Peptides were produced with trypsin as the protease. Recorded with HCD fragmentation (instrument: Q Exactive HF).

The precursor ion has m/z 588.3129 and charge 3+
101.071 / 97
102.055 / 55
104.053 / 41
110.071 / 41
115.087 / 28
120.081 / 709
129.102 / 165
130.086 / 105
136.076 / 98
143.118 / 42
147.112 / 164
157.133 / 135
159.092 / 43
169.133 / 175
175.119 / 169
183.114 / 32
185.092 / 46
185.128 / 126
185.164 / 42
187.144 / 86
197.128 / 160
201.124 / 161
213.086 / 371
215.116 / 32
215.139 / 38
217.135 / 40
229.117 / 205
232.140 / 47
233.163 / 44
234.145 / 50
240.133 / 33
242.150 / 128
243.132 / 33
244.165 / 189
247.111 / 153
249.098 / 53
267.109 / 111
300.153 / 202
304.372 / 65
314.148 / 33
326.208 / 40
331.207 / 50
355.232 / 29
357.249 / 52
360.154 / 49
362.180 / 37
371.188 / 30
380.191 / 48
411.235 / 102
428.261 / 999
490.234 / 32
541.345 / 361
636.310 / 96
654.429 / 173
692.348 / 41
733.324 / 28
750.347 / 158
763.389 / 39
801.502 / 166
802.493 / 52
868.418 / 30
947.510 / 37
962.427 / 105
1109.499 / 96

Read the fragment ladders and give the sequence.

Precursor m/z = 588.3129, charge = 3+, neutral mass = 1761.917 Da.

y ladder as read from the C-terminus, with water plus a proton (19.018) as the base:
y1 175.119: +156.101 = R
y2 232.140: +57.021 = G
y3 331.207: +99.067 = V
y4 428.261: +97.054 = P
y5 541.345: +113.084 = L/I
y6 654.429: +113.084 = L/I
y7 801.502: +147.073 = F
Gap from the last y ion to MH+: 961.42 = residues not identified by this step

b ladder as read from the N-terminus, with a proton (1.007) as the base:
b2 267.109: +266.102 = a gap, perhaps E + H
b3 380.191: +113.082 = L/I
b5 636.310: +256.119 = maybe Q + Q
b6 750.347: +114.037 = N
b8 962.427: +212.080 = a gap, perhaps D + P
b9 1109.499: +147.072 = F

Sequence with mass gaps: <266.102>L<256.119>N<212.080>FLLPVGR. Any L could be I.

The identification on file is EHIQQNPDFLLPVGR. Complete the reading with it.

The gap of 266.102 is EH, calculated 266.102.
The gap of 256.119 is QQ, calculated 256.117.
The gap of 212.080 is PD, calculated 212.080.
The whole peptide comes to 1761.916 Da, against 1761.917 measured.

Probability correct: 0.99
Marked peaks: 101.071 [immonium Q], 102.055 [a1], 110.071 [immonium H], 120.081 [immonium F], 169.133 [int(PV-28)], 175.119 [y1], 185.092 [int(PD-28)], 197.128 [int(PV)], 213.086 [int(PD)], 215.116 [y2-17], 232.140 [y2], 242.150 [int(IQ)], 249.098 [b2-18], 267.109 [b2], 331.207 [y3], 360.154 [int(PDF)], 362.180 [b3-18], 380.191 [b3], 411.235 [y4-17], 428.261 [y4], 490.234 [b4-18], 541.345 [y5], 636.310 [b5], 654.429 [y6], 733.324 [b6-17], 750.347 [b6], 801.502 [y7], 962.427 [b8], 1109.499 [b9]